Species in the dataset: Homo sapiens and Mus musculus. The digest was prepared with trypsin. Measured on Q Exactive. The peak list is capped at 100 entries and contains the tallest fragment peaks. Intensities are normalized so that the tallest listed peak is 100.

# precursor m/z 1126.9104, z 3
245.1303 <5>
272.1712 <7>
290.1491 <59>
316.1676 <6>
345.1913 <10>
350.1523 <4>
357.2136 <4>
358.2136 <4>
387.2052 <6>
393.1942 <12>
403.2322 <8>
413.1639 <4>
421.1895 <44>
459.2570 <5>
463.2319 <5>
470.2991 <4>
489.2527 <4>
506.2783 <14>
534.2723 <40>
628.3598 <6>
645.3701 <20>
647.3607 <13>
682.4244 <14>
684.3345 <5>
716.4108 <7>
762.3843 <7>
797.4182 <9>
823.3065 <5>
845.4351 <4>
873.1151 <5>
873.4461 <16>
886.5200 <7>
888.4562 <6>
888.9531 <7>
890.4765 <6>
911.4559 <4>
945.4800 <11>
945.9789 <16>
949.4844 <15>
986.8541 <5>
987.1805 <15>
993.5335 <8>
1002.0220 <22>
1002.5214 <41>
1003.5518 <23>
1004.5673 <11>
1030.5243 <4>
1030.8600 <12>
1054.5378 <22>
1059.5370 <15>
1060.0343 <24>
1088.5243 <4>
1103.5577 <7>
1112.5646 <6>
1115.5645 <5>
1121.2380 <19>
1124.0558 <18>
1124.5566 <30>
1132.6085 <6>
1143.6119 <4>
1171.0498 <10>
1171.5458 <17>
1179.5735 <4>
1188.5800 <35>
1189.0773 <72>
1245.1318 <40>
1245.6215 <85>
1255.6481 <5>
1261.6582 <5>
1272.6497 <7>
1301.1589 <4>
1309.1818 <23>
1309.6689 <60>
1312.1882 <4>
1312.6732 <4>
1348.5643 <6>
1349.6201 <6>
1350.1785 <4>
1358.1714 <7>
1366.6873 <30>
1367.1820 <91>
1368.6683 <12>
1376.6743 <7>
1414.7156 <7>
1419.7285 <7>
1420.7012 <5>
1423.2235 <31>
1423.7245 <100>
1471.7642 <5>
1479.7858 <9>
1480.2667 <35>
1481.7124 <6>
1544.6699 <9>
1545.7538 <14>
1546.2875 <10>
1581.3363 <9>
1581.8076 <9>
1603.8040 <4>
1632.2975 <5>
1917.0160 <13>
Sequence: AFAMIIDKLEEDINSSMTNSTAASRPPVTLR
Certainty: near certain
Lower-ranked matches: -
Chemical formula: C144H240N40O49S2 | Error: +4.0 ppm | Explained intensity: 63% | Backbone bonds with an ion: 14 of 30 | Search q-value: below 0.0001 | Protein: Poly(rC)-binding protein 1 (PCBP1, Q15365) | Protein positions: 71-101 | Organism: Homo sapiens | Neutral mass: 3377.709 Da | Order taken from the database: A1-A3, S15-N19, S20-R25, P26-R31
Marked peaks: b3 at 290.15 | int(AMI) at 316.17 | int(FAM) at 350.15 | int(IDK) at 357.21 | int(MII) at 358.21 | a4 at 393.19 | b4 at 421.19 | int(IIDK) at 470.30 | a5 at 506.28 | b5 at 534.27 | y12²⁺ at 628.36 | b6 at 647.36 | y6 at 682.42 | b7 at 762.38 | b8-NH3 at 873.45 | y17²⁺ at 888.46 | y17²⁺ iso1 at 888.95 | b8 at 890.48 | y18²⁺ at 945.48 | y18²⁺ iso1 at 945.98 | y19²⁺ at 1002.02 | y19²⁺ iso1 at 1002.52 | b9 at 1003.55 | y28³⁺ at 1030.52 | y28³⁺ iso1 at 1030.86 | y20²⁺ at 1059.54 | y20²⁺ iso1 at 1060.03 | b10-NH3 at 1115.56 | parent-NH3³⁺ at 1121.24 | y21²⁺ at 1124.06 | y21²⁺ iso1 at 1124.56 | b10 at 1132.61 | y22-H2O²⁺ at 1179.57 | y22²⁺ at 1188.58 | y22²⁺ iso1 at 1189.08 | y23²⁺ at 1245.13 | b11 at 1261.66 | y24²⁺ at 1309.18 | y25-NH3²⁺ at 1358.17 | y25²⁺ at 1366.69 | y25²⁺ iso1 at 1367.18 | b12 at 1376.67 | y26-NH3²⁺ at 1414.72 | y26²⁺ at 1423.22 | y26²⁺ iso1 at 1423.72 | b13-H2O at 1471.76 | y27²⁺ at 1479.79 | b14 at 1603.80